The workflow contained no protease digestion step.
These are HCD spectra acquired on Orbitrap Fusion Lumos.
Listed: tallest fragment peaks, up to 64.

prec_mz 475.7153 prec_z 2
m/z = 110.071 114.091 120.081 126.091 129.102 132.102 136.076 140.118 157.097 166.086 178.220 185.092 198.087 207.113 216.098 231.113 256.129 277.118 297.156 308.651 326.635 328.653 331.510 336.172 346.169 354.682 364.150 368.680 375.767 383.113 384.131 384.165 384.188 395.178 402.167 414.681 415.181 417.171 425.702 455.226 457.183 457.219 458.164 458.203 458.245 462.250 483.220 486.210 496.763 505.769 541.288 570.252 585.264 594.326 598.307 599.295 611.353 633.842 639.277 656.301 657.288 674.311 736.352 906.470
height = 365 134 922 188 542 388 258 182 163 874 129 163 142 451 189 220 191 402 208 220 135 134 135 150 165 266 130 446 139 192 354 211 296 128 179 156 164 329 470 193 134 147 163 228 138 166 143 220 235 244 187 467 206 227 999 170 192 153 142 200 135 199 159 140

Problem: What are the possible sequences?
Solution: SPAQADSQF
Estimated confidence: 99%

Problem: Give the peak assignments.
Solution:
imm(F) 120.081
a2 157.097
y1 166.086
b2 185.092
b3 256.129
y2-17 277.118
internal PAQ 297.156
y3-17 364.150
b4 384.188
b5 455.226
internal PAQAD 483.220
b6 570.252
b7-18 639.277
b7 657.288

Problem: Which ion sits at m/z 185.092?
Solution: Ion b2 is the peak at m/z 185.092: the first 2 residues (SP), charge 1+.

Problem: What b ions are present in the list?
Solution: b2, b3, b4, b5, b6 and b7.

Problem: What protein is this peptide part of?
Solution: Band 4.1-like protein 2 (EPB41L2, O43491), residues 386 to 394.

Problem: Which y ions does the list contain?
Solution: y1.